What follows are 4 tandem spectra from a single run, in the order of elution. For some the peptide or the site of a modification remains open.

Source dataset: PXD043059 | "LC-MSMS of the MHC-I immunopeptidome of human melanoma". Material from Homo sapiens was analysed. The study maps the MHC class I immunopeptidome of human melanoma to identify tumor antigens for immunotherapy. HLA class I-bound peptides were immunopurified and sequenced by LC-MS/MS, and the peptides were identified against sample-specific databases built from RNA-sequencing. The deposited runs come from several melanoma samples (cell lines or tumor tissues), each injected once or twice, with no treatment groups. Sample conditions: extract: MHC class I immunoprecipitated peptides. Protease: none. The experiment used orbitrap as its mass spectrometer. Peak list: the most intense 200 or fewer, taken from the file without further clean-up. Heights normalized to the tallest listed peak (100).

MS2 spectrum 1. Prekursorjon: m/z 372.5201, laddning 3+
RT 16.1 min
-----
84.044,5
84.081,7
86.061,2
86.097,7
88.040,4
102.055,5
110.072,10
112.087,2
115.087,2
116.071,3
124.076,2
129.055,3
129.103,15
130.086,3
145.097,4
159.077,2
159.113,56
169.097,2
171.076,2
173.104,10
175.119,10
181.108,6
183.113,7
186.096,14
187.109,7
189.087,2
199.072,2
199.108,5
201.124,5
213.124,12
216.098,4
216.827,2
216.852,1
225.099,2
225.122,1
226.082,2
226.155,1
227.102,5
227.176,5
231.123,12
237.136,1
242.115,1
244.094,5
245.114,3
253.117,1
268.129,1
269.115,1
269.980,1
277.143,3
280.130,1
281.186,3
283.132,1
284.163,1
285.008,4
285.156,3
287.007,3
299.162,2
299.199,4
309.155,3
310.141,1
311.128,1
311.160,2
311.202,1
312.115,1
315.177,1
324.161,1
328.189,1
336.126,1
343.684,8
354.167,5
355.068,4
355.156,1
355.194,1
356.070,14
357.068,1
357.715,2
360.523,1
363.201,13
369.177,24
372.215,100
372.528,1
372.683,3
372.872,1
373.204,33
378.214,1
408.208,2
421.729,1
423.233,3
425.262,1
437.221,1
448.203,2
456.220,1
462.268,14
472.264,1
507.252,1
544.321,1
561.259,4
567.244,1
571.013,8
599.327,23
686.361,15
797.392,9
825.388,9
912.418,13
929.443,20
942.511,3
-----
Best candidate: SVNESHVTSR
Certainty: almost certain, 99%
Not ruled out: none close
Modifications: none
Precursor error: +1.6 ppm
Explained intensity: 33%
Ion assignments:
- y1, 175.119
- y3, 363.201
- y4, 462.268
- y5, 599.327
- y6, 686.361
- y6^2+, 343.684
- y7^2+, 408.208
- y8, 929.443
- b2, 187.109
- y7-18, 797.392
- y8-17, 912.418
- y8-18^2+, 456.220
- b2-18, 169.097
- a2, 159.113
- imm(E-18), 84.044
- imm(E), 102.055
- imm(H), 110.072
- imm(R-17), 112.087

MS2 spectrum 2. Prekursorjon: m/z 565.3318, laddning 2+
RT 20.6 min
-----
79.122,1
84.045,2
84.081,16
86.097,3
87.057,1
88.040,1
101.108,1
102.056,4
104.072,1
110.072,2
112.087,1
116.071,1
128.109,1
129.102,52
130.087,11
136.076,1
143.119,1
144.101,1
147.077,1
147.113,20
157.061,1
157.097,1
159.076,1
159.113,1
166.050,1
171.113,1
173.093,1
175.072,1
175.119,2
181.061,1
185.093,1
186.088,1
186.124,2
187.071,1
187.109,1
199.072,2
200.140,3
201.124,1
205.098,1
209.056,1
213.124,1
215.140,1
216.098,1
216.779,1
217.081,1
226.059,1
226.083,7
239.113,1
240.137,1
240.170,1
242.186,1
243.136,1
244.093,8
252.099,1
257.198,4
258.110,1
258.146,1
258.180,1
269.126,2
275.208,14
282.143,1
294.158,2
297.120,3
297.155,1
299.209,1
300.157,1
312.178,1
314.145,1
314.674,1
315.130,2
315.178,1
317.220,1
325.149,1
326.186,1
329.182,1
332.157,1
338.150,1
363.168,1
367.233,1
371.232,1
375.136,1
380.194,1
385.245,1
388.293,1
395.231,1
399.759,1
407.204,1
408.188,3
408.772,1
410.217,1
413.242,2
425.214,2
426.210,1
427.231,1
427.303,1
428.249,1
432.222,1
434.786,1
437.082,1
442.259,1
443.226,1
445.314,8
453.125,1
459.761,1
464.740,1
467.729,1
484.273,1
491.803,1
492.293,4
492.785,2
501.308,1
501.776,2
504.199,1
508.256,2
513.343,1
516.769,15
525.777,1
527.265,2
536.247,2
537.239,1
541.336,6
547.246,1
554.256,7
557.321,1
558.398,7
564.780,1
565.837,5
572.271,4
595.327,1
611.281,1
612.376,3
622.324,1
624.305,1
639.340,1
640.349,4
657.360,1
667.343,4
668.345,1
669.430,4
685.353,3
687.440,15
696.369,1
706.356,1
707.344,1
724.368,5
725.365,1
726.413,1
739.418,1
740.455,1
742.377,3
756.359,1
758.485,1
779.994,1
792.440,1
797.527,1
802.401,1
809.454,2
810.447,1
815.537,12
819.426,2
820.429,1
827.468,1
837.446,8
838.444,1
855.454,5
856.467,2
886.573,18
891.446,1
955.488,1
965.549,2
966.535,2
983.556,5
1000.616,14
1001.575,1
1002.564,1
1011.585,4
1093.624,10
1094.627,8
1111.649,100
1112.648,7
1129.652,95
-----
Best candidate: ENAKEIGIKK
Certainty: almost certain, 99%
Not ruled out: none close
Modifications: none
Precursor error: -1.1 ppm
Explained intensity: 61%
Ion assignments:
- y1, 147.113
- y2, 275.208
- y3, 388.293
- y4, 445.314
- y5, 558.398
- y6, 687.440
- y7, 815.537
- y8, 886.573
- y9, 1000.616
- b2, 244.093
- b3, 315.130
- b4, 443.226
- b5, 572.271
- b6, 685.353
- b7, 742.377
- b8, 855.454
- b9, 983.556
- y1-18, 129.102
- y1-17, 130.087
- y2-18, 257.198
- y2-17, 258.180
- y4-18, 427.303
- y6-18, 669.430
- y7-18, 797.527
- y7-17^2+, 399.759
- y8-18^2+, 434.786
- y9-18^2+, 491.803
- b2-18, 226.083
- b3-18, 297.120
- b4-18, 425.214
- b5-18, 554.256
- b6-18, 667.343
- b7-18, 724.368
- b8-18, 837.446
- b9-18, 965.549
- b9-17, 966.535
- a1, 102.056
- a2, 216.098
- a6, 657.360
- a8, 827.468
- prec, 1129.652
- EIG-18 internal, 282.143
- GIK internal, 299.209
- EIG internal, 300.157
- AKE internal, 329.182
- KEI internal, 371.232
- EIGI internal, 413.242
- KEIG internal, 428.249
- imm(E-18), 84.045
- imm(K-17), 84.081
- imm(L/I), 86.097
- imm(N), 87.057
- imm(K), 101.108
- b6-18 M+1, 668.345
- b7-18 M+1, 725.365
- b8-18 M+1, 838.444

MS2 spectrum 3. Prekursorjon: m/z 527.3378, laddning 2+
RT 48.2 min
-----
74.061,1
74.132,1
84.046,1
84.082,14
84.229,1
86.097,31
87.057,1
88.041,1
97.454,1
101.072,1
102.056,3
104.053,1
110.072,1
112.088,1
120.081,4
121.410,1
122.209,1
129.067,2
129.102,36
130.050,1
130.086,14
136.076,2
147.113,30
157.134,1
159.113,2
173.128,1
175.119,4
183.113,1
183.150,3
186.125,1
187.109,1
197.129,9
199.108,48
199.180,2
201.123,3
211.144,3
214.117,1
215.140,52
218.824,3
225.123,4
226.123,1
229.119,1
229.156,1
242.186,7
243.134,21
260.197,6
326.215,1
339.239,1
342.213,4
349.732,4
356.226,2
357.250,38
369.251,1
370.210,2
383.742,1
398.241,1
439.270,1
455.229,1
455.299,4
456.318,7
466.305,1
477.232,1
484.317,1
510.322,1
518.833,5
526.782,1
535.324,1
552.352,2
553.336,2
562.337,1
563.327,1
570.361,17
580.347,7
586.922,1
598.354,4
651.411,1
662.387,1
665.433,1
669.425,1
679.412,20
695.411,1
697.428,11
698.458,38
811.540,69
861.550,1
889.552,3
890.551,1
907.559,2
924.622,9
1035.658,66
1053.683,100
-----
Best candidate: EIIKNVPLK
Certainty: almost certain, 99%
Not ruled out: none close
Modifications: none
Precursor error: +1.6 ppm
Explained intensity: 63%
Ion assignments:
- y1, 147.113
- y2, 260.197
- y3, 357.250
- y4, 456.318
- y5, 570.361
- y6, 698.458
- y6^2+, 349.732
- y7, 811.540
- y8, 924.622
- b2, 243.134
- b4, 484.317
- b5, 598.354
- b6, 697.428
- b8, 907.559
- y1-18, 129.102
- y1-17, 130.086
- y2-18, 242.186
- y3-18, 339.239
- y5-17, 553.336
- b2-18, 225.123
- b4-18, 466.305
- b5-18, 580.347
- b6-18, 679.412
- b8-18, 889.552
- a1, 102.056
- a2, 215.140
- a6, 669.425
- PL-28 internal, 183.150
- NV-28 internal, 186.125
- VP internal, 197.129
- PL internal, 211.144
- NV internal, 214.117
- KNV internal, 342.213
- KNVP internal, 439.270
- IKNV internal, 455.299
- imm(E-18), 84.046
- imm(K-17), 84.082
- imm(L/I), 86.097
- imm(N), 87.057
- b8-18 M+1, 890.551

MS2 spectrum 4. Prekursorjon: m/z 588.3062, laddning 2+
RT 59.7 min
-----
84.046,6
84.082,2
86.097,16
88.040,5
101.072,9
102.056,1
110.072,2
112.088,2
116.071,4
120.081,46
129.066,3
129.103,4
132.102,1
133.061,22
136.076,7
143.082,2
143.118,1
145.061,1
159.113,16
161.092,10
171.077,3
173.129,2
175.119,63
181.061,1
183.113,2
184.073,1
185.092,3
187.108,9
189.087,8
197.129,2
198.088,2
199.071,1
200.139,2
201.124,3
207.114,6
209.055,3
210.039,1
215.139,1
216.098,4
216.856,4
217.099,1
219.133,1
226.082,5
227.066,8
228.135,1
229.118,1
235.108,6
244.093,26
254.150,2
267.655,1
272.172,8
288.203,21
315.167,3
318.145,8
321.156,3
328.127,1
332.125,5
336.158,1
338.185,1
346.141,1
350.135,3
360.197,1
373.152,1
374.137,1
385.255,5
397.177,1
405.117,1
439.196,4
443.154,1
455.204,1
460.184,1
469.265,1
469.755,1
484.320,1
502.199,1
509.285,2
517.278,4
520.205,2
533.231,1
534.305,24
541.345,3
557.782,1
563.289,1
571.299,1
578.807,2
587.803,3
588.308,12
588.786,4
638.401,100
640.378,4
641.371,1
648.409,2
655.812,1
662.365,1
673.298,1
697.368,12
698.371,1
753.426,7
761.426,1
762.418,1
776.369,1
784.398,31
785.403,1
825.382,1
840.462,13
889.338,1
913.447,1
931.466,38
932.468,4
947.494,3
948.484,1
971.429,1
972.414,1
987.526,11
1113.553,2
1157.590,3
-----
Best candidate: TSFSDPGVIPR
Certainty: about even, 50%
Not ruled out: TSFSDPGVLPR (about even, 50%)
The sequence fits with Ile and with Leu.
Ion assignments, assuming the first:
- y1, 175.119
- y2, 272.172
- y3, 385.255
- y4, 484.320
- y5, 541.345
- y6, 638.401
- y7, 753.426
- y8, 840.462
- y9, 987.526
- b2, 189.087
- b3, 336.158
- b2-18, 171.077
- b3-18, 318.145
- b5-18, 520.205
- a2, 161.092
- prec^2+, 588.308
- SF-28 internal, 207.114
- SF-18 internal, 217.099
- SF internal, 235.108
- PGV internal, 254.150
- FSD-18 internal, 332.125
- FSD internal, 350.135
- imm(L/I), 86.097
- imm(D), 88.040
- imm(R-17), 112.088
- imm(F), 120.081